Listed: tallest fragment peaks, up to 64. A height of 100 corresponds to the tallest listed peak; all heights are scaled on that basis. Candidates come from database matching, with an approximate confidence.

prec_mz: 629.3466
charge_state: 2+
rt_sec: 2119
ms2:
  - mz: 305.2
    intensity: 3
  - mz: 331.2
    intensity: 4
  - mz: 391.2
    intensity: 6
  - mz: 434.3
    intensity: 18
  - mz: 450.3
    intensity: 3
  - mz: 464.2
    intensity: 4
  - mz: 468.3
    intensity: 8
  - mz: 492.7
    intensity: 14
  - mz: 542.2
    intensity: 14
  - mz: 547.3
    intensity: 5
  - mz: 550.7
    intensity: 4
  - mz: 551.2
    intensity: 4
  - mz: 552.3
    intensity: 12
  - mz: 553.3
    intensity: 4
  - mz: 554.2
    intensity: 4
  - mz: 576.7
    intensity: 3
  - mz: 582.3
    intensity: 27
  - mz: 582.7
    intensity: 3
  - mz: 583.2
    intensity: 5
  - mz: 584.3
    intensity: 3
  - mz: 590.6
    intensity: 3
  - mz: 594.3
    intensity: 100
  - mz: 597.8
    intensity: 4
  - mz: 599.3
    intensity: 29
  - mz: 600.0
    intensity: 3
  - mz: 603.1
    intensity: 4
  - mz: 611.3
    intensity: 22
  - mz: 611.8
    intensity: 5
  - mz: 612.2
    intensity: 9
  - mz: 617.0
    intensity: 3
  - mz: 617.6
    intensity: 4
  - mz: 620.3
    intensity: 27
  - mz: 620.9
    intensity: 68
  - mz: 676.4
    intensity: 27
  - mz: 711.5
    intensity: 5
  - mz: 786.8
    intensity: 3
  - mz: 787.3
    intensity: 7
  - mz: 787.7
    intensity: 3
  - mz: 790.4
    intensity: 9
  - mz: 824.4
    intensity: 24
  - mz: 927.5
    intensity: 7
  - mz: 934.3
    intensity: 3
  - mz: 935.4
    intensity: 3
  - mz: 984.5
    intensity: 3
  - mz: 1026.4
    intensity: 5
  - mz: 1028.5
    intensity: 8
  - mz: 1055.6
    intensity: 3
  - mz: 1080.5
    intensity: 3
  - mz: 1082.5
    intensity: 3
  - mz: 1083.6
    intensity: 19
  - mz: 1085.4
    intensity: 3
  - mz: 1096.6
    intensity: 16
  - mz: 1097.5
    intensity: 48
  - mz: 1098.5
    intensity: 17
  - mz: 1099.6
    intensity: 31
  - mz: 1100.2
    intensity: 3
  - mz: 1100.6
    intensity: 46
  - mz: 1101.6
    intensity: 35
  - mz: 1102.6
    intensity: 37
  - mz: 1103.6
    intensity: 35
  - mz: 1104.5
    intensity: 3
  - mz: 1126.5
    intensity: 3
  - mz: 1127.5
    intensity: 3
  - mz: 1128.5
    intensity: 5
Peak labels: y3 = 331.2 | b1 = 434.3 | y4-H2O = 450.3 | y4 = 468.3 | b6(2+) = 492.7 | b7(2+) = 542.2 | b2 = 547.3 | y5 = 582.3 | parent-H2O(2+) = 620.3 | b3 = 676.4 | y6 = 711.5 | b4 = 790.4 | y7 = 824.4 | b5 = 927.5 | b6 = 984.5 | a7 = 1055.6 | b7 = 1083.6
Peptide matches:
- [TMTpro]-ELENHGVR (confidence 99%)
Modifications: a TMTpro tag on the N-terminus; Formula: C47[13C]7H89N15[15N]2O17; Explained intensity: 26%; Bonds covered: 7 of 7; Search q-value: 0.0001; Source protein: Pyrroline-5-carboxylate reductase (proC, A0A291QCV9)

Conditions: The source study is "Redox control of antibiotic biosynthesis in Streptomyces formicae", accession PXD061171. The sample comes from Streptomyces formicae. Protein cleavage by trypsin. Instrument and fragmentation method: Orbitrap Eclipse, CID. Low-resolution MS/MS; allow 0.5 m/z on fragment masses.